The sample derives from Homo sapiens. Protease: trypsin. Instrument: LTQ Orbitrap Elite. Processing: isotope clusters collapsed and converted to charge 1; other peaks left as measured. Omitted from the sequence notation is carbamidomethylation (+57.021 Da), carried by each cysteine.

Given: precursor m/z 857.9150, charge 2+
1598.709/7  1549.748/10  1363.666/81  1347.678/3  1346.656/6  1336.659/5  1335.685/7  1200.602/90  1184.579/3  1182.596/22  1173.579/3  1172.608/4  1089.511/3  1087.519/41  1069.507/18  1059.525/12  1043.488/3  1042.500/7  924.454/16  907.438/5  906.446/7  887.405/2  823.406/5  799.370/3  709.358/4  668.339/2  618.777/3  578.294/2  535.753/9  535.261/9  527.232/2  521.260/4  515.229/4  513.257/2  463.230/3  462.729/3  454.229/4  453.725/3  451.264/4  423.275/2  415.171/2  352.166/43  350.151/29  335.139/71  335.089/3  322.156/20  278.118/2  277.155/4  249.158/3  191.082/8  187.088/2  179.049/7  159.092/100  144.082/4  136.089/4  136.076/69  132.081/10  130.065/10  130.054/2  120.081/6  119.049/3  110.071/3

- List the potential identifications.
  SLLHSNGNTYLYWF
Probability: 0.99
Competing matches: none

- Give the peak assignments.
  352.166: y2
515.229: y3
451.264: b4
709.358: b7
823.406: b8
924.454: b9
462.729: b9++
1087.519: b10
1200.602: b11
1363.666: b12
1549.748: b13
906.446: b9-H2O
453.725: b9-H2O++
1069.507: b10-H2O
535.261: b10-H2O++
535.753: b10-NH3++
1182.596: b11-H2O
423.275: a4
1059.525: a10
1172.608: a11
249.158: YL-CO internal
277.155: YL internal
322.156: YW-CO internal
350.151: YW internal
110.071: imm. H
120.081: imm. F
136.076: imm. Y
159.092: imm. W
463.230: b9++ M+1

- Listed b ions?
  b4, b7, b8, b9, b10, b11, b12 and b13.

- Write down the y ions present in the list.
  y2 and y3.

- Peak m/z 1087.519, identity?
  m/z: 1087.519 | Ion: b10 | Description: the first 10 residues (SLLHSNGNTY), charge 1+